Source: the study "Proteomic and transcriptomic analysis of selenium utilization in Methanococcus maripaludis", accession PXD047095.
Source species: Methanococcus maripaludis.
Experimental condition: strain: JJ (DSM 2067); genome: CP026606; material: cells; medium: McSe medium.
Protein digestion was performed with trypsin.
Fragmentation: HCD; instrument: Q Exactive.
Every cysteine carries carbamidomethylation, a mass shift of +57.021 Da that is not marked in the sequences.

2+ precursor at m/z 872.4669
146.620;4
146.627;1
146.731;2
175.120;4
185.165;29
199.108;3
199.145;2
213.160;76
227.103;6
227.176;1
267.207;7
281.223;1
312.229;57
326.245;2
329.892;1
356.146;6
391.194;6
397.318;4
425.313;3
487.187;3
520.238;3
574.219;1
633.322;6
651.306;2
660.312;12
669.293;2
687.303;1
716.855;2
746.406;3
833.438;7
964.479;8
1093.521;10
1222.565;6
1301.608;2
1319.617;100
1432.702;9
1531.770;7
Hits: {"IVVIPEEMSILESER": "50%", "LVVIPEEMSILESER": "50%"}
Precursor neutral mass: 1742.919 Da
Annotation for the first candidate:
1319.617 y11
213.160 b2
312.229 b3
185.165 a2
660.312 y11^2
1093.521 y9
1432.702 y12
964.479 y8
833.438 y7
1531.770 y13
356.146 int PEE
227.103 int PE
1222.565 y10
391.194 y3
633.322 y5
175.120 y1
397.318 a4
199.108 int PE-CO
520.238 y4
746.406 y6
487.187 int PEEM
425.313 b4
199.145 int VV
1301.608 y11-H2O
716.855 y12^2
651.306 y11-H2O^2
574.219 int PEEMS
227.176 int IL
687.303 int PEEMSI